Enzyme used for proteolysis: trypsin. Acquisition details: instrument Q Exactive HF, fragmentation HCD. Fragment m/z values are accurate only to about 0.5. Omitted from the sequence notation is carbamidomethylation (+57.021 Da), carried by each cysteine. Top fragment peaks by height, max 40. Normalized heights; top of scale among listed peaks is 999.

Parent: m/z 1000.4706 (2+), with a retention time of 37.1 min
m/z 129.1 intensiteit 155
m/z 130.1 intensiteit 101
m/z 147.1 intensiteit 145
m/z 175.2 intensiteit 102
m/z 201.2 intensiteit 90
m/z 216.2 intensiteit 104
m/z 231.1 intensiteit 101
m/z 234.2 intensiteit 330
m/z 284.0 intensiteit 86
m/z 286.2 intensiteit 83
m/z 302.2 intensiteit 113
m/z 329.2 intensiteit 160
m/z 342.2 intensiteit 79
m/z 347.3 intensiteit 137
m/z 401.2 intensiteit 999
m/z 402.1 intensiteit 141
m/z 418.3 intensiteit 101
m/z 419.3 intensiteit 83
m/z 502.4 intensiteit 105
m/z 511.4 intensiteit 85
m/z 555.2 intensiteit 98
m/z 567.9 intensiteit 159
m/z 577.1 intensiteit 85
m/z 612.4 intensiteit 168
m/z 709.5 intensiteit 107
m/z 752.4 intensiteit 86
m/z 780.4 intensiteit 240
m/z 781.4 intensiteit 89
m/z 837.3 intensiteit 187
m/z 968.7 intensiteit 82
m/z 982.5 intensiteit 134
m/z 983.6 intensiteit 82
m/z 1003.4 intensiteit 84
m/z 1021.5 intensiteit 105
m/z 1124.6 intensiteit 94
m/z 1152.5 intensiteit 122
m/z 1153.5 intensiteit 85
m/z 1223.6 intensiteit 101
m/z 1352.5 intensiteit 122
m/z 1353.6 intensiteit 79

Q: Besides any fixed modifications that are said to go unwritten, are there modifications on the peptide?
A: No, there is none to report.

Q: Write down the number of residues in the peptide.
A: The peptide has 20 residues.

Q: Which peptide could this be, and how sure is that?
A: REDPGPGAGPSMAETEALSK
Chance of being right: 99%

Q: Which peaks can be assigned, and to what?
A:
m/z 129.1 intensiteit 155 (a1 or y1-H2O)
m/z 130.1 intensiteit 101 (none)
m/z 147.1 intensiteit 145 (y1)
m/z 175.2 intensiteit 102 (none)
m/z 201.2 intensiteit 90 (none)
m/z 216.2 intensiteit 104 (y2-H2O)
m/z 231.1 intensiteit 101 (none)
m/z 234.2 intensiteit 330 (y2)
m/z 284.0 intensiteit 86 (none)
m/z 286.2 intensiteit 83 (b2)
m/z 302.2 intensiteit 113 (none)
m/z 329.2 intensiteit 160 (y3-H2O)
m/z 342.2 intensiteit 79 (none)
m/z 347.3 intensiteit 137 (y3)
m/z 401.2 intensiteit 999 (b3)
m/z 402.1 intensiteit 141 (b3 13C)
m/z 418.3 intensiteit 101 (y4)
m/z 419.3 intensiteit 83 (none)
m/z 502.4 intensiteit 105 (none)
m/z 511.4 intensiteit 85 (b11^2)
m/z 555.2 intensiteit 98 (b5)
m/z 567.9 intensiteit 159 (none)
m/z 577.1 intensiteit 85 (none)
m/z 612.4 intensiteit 168 (b13^2)
m/z 709.5 intensiteit 107 (b7)
m/z 752.4 intensiteit 86 (a8)
m/z 780.4 intensiteit 240 (b8)
m/z 781.4 intensiteit 89 (b8 13C)
m/z 837.3 intensiteit 187 (b9)
m/z 968.7 intensiteit 82 (none)
m/z 982.5 intensiteit 134 (none)
m/z 983.6 intensiteit 82 (none)
m/z 1003.4 intensiteit 84 (b11-H2O)
m/z 1021.5 intensiteit 105 (b11)
m/z 1124.6 intensiteit 94 (none)
m/z 1152.5 intensiteit 122 (b12)
m/z 1153.5 intensiteit 85 (b12 13C)
m/z 1223.6 intensiteit 101 (b13)
m/z 1352.5 intensiteit 122 (b14)
m/z 1353.6 intensiteit 79 (b14 13C)

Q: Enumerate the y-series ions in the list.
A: y1, y2, y3 and y4.